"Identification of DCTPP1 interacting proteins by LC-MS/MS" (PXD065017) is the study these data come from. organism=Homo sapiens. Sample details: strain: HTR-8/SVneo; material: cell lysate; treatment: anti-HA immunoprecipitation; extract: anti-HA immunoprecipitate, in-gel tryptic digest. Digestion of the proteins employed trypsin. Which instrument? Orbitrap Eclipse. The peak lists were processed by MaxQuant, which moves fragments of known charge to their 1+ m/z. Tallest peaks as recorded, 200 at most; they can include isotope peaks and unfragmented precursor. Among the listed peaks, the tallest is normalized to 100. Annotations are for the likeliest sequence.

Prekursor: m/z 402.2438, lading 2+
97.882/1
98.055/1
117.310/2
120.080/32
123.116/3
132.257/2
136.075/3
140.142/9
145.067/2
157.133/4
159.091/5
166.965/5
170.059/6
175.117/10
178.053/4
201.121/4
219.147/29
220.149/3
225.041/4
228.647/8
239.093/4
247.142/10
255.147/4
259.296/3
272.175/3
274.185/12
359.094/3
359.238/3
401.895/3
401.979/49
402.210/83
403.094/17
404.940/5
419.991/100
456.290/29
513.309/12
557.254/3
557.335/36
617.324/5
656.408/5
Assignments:
mz,ion
175.117,y1 +R
359.238,y3 +AL
456.290,y4 +P
228.647,y4^2
557.335,y5 +T
656.408,y6 +V
247.142,b2 +FV
219.147,a2
201.121,internal VT
120.080,immonium F
220.149,a2 M+1
Peptide matches:
  FVTPALR	highly likely, 95%
Molecular formula: C38H62N10O9 | Monoisotopic mass: 802.4701 Da | Intensity explained: 32% | Bonds covered: 5 of 6 | Observed mass: 802.473 Da